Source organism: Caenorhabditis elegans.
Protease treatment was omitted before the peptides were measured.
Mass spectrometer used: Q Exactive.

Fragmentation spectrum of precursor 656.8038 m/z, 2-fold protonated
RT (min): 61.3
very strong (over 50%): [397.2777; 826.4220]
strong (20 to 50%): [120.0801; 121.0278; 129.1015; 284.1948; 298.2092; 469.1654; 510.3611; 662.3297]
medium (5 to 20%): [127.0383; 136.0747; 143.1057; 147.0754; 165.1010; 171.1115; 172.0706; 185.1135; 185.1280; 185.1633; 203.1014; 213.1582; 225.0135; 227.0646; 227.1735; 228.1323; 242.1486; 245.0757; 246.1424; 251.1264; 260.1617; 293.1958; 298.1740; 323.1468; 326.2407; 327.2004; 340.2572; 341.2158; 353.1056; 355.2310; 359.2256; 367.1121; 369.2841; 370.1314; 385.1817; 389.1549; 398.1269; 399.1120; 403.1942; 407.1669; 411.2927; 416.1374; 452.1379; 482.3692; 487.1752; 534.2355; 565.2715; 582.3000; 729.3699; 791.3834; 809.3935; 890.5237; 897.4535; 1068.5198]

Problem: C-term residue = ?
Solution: F, that is, phenylalanine.

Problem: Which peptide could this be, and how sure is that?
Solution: EDGNAPFGTMKF-(-0.98) - 0.99

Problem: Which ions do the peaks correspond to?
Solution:
165.1010,y1
293.1958,y2
582.3000,y5
729.3699,y6
826.4220,y7
897.4535,y8
1068.5198,y10
245.0757,b2
416.1374,b4
487.1752,b5
565.2715,y5-NH3
809.3935,y7-NH3
227.0646,b2-H2O
398.1269,b4-H2O
399.1120,b4-NH3
469.1654,b5-H2O
403.1942,internal PFGT
534.2355,internal PFGTM
662.3297,internal PFGTMK
120.0801,F immonium

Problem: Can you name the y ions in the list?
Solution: y1, y2, y5, y6, y7, y8 and y10.

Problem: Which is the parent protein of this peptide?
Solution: FMRFamide-like neuropeptides 3 (flp-3, Q23212), residues 130 to 141.